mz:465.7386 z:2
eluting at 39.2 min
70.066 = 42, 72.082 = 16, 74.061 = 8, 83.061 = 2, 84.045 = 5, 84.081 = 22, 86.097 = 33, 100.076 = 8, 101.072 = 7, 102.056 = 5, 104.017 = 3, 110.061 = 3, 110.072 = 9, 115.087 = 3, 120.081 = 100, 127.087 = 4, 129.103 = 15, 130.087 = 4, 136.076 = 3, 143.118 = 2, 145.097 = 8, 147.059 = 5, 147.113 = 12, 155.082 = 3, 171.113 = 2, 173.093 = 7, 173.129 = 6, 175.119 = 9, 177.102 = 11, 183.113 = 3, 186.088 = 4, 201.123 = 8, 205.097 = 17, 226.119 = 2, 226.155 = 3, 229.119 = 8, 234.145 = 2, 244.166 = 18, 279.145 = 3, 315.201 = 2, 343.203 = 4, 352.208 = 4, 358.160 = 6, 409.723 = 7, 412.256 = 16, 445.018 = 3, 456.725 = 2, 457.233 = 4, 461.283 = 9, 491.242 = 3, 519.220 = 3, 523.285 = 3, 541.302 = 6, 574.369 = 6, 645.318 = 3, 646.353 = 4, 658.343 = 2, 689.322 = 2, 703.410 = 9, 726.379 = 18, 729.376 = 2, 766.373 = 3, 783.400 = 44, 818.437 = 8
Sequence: FGGQEPAPK
Conf.: 99%
Elemental formula: C42H63N11O13 | Error: +2.1 ppm | Cleavages seen: 7 of 8 | Protein's organism: Homo sapiens | Measured neutral mass: 929.463 Da | Residues whose order the peaks leave open: G3-Q4
Interpreted peaks: 70.066 (imm. P); 84.045 (imm. E-H2O); 84.081 (imm. K-NH3); 101.072 (imm. Q); 102.056 (imm. E); 120.081 (imm. F); 129.103 (y1-H2O); 130.087 (y1-NH3); 147.113 (y1); 177.102 (a2); 186.088 (internal-GQ); 205.097 (b2); 226.155 (y2-H2O); 244.166 (y2); 315.201 (y3); 412.256 (y4); 519.220 (b5); 523.285 (y5-H2O); 541.302 (y5); 726.379 (y7); 766.373 (y8-NH3); 783.400 (y8)

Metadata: Sample species: Homo sapiens. Conditions of this sample: material: glioblastoma cell line cells. MS/MS fragmentation: HCD.